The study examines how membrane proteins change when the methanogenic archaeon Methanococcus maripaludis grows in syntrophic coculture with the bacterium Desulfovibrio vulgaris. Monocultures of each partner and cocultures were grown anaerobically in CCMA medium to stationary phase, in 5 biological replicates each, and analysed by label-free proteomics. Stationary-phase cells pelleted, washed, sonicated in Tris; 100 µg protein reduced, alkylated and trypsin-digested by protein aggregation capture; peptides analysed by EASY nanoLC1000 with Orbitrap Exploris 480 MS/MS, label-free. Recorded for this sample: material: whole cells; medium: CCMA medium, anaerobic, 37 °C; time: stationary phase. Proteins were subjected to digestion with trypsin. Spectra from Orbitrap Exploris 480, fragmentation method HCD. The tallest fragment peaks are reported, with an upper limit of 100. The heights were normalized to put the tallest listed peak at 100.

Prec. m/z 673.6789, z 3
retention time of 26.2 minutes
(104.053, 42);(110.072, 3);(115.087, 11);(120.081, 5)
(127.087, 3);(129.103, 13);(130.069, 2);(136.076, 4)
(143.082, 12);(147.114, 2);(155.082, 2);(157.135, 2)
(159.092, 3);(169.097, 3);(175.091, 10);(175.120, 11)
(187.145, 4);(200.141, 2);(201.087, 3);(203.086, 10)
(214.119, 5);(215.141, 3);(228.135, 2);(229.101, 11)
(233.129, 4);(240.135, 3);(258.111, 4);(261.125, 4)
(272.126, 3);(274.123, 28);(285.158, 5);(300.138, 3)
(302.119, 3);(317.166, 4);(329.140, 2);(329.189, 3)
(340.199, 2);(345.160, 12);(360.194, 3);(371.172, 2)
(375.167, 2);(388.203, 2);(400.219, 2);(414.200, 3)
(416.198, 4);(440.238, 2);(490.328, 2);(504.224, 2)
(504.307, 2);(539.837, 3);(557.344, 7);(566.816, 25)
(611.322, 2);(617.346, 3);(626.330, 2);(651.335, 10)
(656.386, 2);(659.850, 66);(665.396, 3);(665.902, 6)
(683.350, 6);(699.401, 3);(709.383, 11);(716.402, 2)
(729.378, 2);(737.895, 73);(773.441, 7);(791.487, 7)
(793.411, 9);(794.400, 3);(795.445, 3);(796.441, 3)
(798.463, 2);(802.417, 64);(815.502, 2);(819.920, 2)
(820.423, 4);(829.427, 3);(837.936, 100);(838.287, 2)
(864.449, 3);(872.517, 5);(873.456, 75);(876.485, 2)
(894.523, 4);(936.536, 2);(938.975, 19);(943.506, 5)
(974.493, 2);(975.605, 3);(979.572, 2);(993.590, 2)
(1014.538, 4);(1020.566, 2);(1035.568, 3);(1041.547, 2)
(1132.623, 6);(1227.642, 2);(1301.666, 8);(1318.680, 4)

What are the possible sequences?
{"AAMAAEGVPYNEVGNLTRR": "99%"}

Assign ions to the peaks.
  837.936 y15++
  873.456 y16++
  737.895 y13++
  659.850 y11++
  802.417 y14++
  104.053 imm. M
  274.123 b3
  938.975 y17++
  143.082 b2
  345.160 b4
  115.087 a2
  709.383 y12++
  175.120 y1
  203.086 int. AM
  651.335 y11-NH3++
  175.091 int. AM-CO
  793.411 y14-H2O++
  1301.666 y11-NH3
  285.158 int. GNL
  416.198 b5
  261.125 int. PY
  136.076 imm. Y
  258.111 int. AEG
  317.166 a4
  233.129 int. PY-CO
  187.145 int. LT-CO
  864.449 y16-H2O++
  829.427 y15-NH3++
  360.194 int. VPY
  272.126 int. AAE
  201.087 int. AE
  215.141 int. LT
  1041.547 y9-NH3
  388.203 a5
  375.167 int. PYN
  729.378 y13-NH3++
  974.493 y18++
  798.463 y7-NH3
  200.141 int. NL-CO
  228.135 int. NL
  611.322 y10++

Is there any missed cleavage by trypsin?
The count is 1, after R18.

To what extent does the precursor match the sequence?
Since the calculated m/z is 673.6741, the error works out to +7.2 ppm.

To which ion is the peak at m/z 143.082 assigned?
m/z 143.082, ion b2, the first 2 residues (AA), charge 1+.